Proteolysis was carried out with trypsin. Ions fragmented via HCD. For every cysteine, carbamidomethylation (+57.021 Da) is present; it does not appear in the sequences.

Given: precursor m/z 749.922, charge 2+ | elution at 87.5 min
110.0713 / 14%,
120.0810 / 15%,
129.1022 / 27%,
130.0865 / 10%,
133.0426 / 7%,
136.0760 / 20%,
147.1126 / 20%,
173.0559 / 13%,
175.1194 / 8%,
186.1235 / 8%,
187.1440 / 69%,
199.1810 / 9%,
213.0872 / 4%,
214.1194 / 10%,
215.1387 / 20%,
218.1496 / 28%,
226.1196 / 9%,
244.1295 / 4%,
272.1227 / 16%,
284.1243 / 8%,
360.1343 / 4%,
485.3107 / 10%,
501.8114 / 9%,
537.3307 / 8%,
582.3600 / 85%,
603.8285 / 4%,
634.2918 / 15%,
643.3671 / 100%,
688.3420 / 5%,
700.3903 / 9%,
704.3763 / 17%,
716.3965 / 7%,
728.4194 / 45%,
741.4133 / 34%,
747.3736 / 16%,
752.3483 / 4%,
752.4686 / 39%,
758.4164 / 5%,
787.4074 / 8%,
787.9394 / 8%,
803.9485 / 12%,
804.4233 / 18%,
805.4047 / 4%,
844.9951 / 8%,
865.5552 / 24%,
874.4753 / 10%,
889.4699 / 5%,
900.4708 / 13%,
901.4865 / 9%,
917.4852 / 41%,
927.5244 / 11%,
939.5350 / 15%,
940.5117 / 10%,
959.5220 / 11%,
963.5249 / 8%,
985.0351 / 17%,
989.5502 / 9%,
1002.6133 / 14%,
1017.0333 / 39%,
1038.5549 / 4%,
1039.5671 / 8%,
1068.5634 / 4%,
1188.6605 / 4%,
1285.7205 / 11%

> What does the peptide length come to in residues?
The peptide is 15 residues long.

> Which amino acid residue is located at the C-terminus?
Lysine, written K.

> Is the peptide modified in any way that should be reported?
Yes, report carbamylation on the N-terminus.

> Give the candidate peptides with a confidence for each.
#1 [Carbamyl]-GLPDAHLGLPPGLAK: 99%

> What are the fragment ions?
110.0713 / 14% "immonium H",
120.0810 / 15% "?",
129.1022 / 27% "y1-H2O",
130.0865 / 10% "y1-NH3",
133.0426 / 7% "?",
136.0760 / 20% "?",
147.1126 / 20% "y1",
173.0559 / 13% "?",
175.1194 / 8% "?",
186.1235 / 8% "a2",
187.1440 / 69% "?",
199.1810 / 9% "?",
213.0872 / 4% "PD internal",
214.1194 / 10% "b2",
215.1387 / 20% "?",
218.1496 / 28% "y2",
226.1196 / 9% "?",
244.1295 / 4% "?",
272.1227 / 16% "?",
284.1243 / 8% "PDA internal",
360.1343 / 4% "?",
485.3107 / 10% "y5",
501.8114 / 9% "y10^2",
537.3307 / 8% "y11^2",
582.3600 / 85% "y6",
603.8285 / 4% "?",
634.2918 / 15% "b6",
643.3671 / 100% "y13^2",
688.3420 / 5% "?",
700.3903 / 9% "?",
704.3763 / 17% "?",
716.3965 / 7% "?",
728.4194 / 45% "?",
741.4133 / 34% "precursor-NH3^2",
747.3736 / 16% "b7",
752.3483 / 4% "?",
752.4686 / 39% "y8",
758.4164 / 5% "?",
787.4074 / 8% "?",
787.9394 / 8% "?",
803.9485 / 12% "?",
804.4233 / 18% "?",
805.4047 / 4% "?",
844.9951 / 8% "?",
865.5552 / 24% "y9",
874.4753 / 10% "?",
889.4699 / 5% "?",
900.4708 / 13% "?",
901.4865 / 9% "?",
917.4852 / 41% "b9",
927.5244 / 11% "?",
939.5350 / 15% "?",
940.5117 / 10% "?",
959.5220 / 11% "?",
963.5249 / 8% "?",
985.0351 / 17% "?",
989.5502 / 9% "?",
1002.6133 / 14% "y10",
1017.0333 / 39% "?",
1038.5549 / 4% "?",
1039.5671 / 8% "?",
1068.5634 / 4% "?",
1188.6605 / 4% "y12",
1285.7205 / 11% "y13"

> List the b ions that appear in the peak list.
b2, b6, b7 and b9.

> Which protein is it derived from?
Protein Wiz (WIZ, O95785), residues 919 to 933.